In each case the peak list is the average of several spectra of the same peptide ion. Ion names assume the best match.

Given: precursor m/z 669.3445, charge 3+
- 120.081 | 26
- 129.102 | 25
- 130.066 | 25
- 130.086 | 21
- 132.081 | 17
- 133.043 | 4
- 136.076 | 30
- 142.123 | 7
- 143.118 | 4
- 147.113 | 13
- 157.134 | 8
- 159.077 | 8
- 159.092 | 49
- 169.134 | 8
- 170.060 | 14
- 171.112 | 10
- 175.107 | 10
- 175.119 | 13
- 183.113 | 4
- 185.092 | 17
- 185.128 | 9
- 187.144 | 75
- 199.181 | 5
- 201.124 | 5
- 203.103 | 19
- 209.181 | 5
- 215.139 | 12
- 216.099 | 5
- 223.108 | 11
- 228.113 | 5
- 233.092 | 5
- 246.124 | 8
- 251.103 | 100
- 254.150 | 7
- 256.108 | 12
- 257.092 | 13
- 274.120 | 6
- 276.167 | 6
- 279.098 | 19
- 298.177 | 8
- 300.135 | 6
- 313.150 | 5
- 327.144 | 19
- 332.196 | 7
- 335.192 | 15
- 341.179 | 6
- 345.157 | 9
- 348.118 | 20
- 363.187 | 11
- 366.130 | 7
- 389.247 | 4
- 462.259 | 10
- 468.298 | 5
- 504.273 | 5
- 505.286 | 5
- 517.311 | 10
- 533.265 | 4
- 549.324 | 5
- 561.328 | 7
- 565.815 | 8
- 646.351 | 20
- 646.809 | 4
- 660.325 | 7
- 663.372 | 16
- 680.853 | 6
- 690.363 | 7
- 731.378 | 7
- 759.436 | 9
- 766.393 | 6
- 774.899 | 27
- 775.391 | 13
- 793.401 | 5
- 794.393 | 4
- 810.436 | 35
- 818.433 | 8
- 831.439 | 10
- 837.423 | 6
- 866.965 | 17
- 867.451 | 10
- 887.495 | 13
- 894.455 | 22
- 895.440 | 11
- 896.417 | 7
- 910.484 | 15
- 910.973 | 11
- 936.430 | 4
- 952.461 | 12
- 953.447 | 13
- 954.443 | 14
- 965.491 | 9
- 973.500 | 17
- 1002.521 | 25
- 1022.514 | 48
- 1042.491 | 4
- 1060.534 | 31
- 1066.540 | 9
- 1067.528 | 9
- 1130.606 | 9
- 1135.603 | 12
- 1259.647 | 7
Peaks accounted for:
175.119  y1 +R
276.167  y2 +T
389.247  y3 +I
517.311  y4 +Q
646.351  y5 +E
759.436  y6 +L
887.495  y7 +Q
1002.521  y8 +D
1130.606  y9 +K
565.815  y9²⁺
1259.647  y10 +E
731.378  y12²⁺ +TT
774.899  y13²⁺ +S
831.439  y14²⁺ +L
866.965  y15²⁺ +A
910.484  y16²⁺ +S
274.120  b2 +WS
345.157  b3 +A
680.853  b12²⁺
766.393  y13-NH3²⁺
256.108  b2-H2O
327.144  b3-H2O
246.124  a2
159.092  imm. W
775.391  y13²⁺ iso1
910.973  y16²⁺ iso1
Top hit: WSALSTTEKDQLEQITR (prob. 99%)
Modified residues: none
Chemical formula: C86H140N24O31
Explained intensity: 25%
Taxon: Escherichia coli

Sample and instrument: Derived from Escherichia coli. The spectra were recorded with HCD fragmentation.